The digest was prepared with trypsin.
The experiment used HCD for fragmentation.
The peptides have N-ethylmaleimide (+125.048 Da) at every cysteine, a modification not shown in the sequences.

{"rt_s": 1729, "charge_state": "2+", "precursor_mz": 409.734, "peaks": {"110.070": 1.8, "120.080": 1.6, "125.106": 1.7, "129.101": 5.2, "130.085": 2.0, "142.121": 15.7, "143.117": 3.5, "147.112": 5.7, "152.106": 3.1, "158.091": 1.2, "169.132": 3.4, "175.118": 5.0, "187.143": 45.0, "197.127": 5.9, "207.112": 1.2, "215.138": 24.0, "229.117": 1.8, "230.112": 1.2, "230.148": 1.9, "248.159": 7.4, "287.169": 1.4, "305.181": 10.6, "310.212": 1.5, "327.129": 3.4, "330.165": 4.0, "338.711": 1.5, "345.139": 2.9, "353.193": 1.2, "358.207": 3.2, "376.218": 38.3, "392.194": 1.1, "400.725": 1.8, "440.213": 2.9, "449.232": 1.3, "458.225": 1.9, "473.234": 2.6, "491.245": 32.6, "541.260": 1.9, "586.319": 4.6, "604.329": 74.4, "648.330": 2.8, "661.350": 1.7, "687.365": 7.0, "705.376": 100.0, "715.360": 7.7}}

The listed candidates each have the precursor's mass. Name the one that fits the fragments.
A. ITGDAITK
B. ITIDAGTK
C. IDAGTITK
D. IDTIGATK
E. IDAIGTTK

The peptide is ITIDAGTK (B). For the b and y ions, the match counts are 7 for A, 9 for B, 6 for C, 7 for D and 5 for E.

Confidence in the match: very high
Annotated peaks: y1 +K 147.112; y2 +T 248.159; y3 +G 305.181; y4 +A 376.218; y5 +D 491.245; y6 +I 604.329; y7 +T 705.376; y7^2 353.193; b2 +IT 215.138; y1-H2O 129.101; y1-NH3 130.085; y2-H2O 230.148; y3-H2O 287.169; y4-H2O 358.207; y5-H2O 473.234; y6-H2O 586.319; y7-H2O 687.365; b2-H2O 197.127; b3-H2O 310.212; a2 187.143; prec-H2O^2 400.725; internal ID 229.117; internal AGT 230.112; internal TID 330.165; internal DAGT 345.139